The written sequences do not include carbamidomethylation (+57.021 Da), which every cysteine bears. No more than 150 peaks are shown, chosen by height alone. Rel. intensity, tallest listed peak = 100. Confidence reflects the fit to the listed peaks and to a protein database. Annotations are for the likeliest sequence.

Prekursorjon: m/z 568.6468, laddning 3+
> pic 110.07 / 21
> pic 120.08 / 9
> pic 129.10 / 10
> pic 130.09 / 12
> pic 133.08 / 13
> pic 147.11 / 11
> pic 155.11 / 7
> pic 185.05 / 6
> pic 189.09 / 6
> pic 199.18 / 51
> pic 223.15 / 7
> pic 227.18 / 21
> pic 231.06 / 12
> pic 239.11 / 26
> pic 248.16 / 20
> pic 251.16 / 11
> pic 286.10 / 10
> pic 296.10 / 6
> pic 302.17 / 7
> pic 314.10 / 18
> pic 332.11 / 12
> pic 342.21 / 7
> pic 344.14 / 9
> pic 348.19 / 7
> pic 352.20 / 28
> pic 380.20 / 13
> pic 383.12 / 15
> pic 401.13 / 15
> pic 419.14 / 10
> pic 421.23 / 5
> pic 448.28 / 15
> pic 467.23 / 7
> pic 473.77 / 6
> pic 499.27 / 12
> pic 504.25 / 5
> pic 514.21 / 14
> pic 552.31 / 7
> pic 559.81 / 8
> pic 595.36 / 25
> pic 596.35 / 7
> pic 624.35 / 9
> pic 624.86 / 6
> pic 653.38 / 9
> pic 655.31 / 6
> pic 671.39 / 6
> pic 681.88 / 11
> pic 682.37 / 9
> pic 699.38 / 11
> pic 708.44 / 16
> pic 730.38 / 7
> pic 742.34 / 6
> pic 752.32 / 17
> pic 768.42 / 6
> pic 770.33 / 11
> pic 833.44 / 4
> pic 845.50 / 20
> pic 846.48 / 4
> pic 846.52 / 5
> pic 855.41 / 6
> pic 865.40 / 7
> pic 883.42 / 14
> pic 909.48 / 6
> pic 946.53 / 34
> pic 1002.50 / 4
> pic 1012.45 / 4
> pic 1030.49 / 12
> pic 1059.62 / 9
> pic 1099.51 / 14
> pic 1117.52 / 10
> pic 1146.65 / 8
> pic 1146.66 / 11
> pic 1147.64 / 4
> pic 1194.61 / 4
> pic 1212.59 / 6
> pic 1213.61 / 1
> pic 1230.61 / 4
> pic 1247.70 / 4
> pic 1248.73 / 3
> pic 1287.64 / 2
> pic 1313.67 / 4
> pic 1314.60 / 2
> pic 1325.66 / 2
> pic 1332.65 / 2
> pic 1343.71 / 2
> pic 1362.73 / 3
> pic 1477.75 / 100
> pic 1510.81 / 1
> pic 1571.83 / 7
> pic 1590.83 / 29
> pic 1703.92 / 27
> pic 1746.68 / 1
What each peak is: 147.11 (y1), 248.16 (y2), 448.28 (y4), 708.44 (y6), 845.50 (y7), 946.53 (y8), 473.77 (y8^2), 1059.62 (y9), 1146.65 (y10), 1247.70 (y11), 624.35 (y11^2), 1362.73 (y12), 681.88 (y12^2), 1477.75 (y13), 1590.83 (y14), 227.18 (b2), 342.21 (b3), 1343.71 (b12), 129.10 (y1-H2O), 130.09 (y1-NH3), 730.38 (y13-H2O^2), 1325.66 (b12-H2O), 199.18 (a2), 1703.92 (parent), 189.09 (int. TS), 302.17 (int. TSI), 344.14 (int. LDD), 348.19 (int. LFS), 352.20 (int. ITH), 419.14 (int. DDTS), 499.27 (int. THLF), 110.07 (immonium H), 120.08 (immonium F)
Best match: LLDDTSITHLFSITK (99%)
Calculated monoisotopic mass: 1702.9142 Da | Error: +2.6 ppm | Share of listed intensity explained: 53% | Backbone bonds with an ion: 13 of 14 | Observed mass: 1702.919 Da

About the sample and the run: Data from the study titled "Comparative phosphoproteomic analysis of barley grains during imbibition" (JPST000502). Sample details: organism: Hordeum vulgare; strain: Golden Promise; material: embryo; extract: phosphopeptide enrichment (HAMMOC, titania). Digestion: trypsin. The instrument was TripleTOF 5600.